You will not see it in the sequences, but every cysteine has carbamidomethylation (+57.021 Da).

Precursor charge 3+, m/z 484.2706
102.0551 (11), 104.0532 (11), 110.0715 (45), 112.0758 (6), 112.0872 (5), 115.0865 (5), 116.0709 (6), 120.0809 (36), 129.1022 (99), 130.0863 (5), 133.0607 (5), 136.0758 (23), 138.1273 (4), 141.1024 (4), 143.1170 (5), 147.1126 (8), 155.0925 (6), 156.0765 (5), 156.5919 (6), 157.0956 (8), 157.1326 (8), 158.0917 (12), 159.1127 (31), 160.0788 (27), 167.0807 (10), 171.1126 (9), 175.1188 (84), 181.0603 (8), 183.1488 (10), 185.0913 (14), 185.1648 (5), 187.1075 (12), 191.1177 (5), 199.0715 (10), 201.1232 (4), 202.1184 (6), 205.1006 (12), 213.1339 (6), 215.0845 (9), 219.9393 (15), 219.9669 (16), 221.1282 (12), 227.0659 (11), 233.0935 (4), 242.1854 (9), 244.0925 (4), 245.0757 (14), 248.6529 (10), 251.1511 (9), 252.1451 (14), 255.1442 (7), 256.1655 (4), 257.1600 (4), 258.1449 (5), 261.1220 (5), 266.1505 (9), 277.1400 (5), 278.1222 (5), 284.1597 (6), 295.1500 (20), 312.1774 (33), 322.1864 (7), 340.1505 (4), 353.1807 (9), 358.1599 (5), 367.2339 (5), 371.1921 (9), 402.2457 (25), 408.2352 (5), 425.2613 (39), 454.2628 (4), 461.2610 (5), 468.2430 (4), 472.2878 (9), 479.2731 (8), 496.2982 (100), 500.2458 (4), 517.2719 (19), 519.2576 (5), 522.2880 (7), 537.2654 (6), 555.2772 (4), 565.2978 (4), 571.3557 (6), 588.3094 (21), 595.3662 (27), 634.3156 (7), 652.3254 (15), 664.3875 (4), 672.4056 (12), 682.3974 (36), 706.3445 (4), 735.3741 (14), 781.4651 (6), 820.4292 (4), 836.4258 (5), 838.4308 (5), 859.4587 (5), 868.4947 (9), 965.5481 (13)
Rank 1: EDLKPSVSVALHR
P(correct): 99%
PTMs: none
Monoisotopic mass: 1449.7940 Da
Bond coverage: 11 of 12
Protein's organism: Plasmodium falciparum
Matched peaks: [(102.0551, "a1"), (110.0715, "imm. H"), (112.0872, "imm. R-NH3"), (143.1170, "VA-CO internal"), (156.5919, "y2²⁺"), (157.0956, "PS-CO internal"), (158.0917, "y1-NH3"), (159.1127, "SV-CO internal"), (167.0807, "PS-H2O internal"), (171.1126, "VA internal"), (175.1188, "y1"), (185.0913, "PS internal"), (187.1075, "SV internal"), (213.1339, "y3²⁺"), (227.0659, "b2-H2O"), (242.1854, "LK internal"), (245.0757, "b2"), (248.6529, "y4²⁺"), (251.1511, "LH internal"), (258.1449, "SVA internal"), (266.1505, "PSV-H2O internal"), (284.1597, "PSV internal"), (295.1500, "y2-NH3"), (312.1774, "y2"), (322.1864, "ALH internal"), (340.1505, "b3-H2O"), (358.1599, "b3"), (371.1921, "PSVS internal"), (408.2352, "y3-NH3"), (425.2613, "y3"), (454.2628, "DLKP internal"), (468.2430, "b4-H2O"), (479.2731, "y4-NH3"), (496.2982, "y4"), (565.2978, "b5-H2O"), (595.3662, "y5"), (652.3254, "b6-H2O"), (664.3875, "y6-H2O"), (682.3974, "y6"), (781.4651, "y7"), (838.4308, "b8-H2O"), (868.4947, "y8"), (965.5481, "y9")]

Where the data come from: Sample source (organism): Plasmodium falciparum 3D7. Interaction partners of the Plasmodium falciparum RING-box protein Rbx1 were identified by Myc-Trap immunoprecipitation from parasites episomally expressing myc-tagged PfRbx1. Wild type D10 parasites processed the same way served as the control, with three experiments each. Recorded for this sample: genotype: episomal PfRbx1-myc expression; treatment: Myc-Trap immunoprecipitation; extract: anti-Myc immunoprecipitate eluate. enzyme=trypsin. The fragmentation method was HCD, and the measurements were made on Q Exactive HF.